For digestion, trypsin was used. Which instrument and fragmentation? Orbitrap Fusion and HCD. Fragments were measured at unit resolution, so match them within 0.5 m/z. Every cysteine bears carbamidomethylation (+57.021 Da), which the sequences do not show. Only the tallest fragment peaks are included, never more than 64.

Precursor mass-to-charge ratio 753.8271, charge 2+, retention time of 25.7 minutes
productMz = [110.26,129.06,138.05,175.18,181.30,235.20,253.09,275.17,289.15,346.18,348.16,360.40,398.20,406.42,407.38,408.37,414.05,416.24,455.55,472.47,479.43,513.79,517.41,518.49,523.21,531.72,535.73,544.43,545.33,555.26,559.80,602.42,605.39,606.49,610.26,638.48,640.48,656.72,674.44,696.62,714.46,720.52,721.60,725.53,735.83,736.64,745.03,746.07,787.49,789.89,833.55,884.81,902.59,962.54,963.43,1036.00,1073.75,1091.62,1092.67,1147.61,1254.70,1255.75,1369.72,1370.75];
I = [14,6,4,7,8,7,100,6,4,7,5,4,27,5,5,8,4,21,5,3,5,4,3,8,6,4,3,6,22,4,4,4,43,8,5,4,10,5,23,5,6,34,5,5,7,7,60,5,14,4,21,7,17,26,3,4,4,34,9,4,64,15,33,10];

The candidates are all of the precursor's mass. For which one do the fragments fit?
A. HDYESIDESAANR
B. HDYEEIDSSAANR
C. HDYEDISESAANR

Choice B, HDYEEIDSSAANR. A count of matched b and y ions gives 13 for A, 18 for B and 12 for C.

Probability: 99%
Labelled peaks:
mz,ion
175.18,y1
235.20,b2-H2O
253.09,b2
289.15,y2
360.40,y3
398.20,b3-H2O
408.37,y8-H2O^2
416.24,b3
517.41,a4
518.49,y5
545.33,b4
605.39,y6
606.49,y6 iso1
674.44,b5
720.52,y7
721.60,y7 iso1
745.03,precursor-H2O^2
787.49,b6
833.55,y8
902.59,b7
962.54,y9
963.43,y9 iso1
1073.75,y10-H2O
1091.62,y10
1092.67,y10 iso1
1147.61,b10
1254.70,y11
1255.75,y11 iso1
1369.72,y12
1370.75,y12 iso1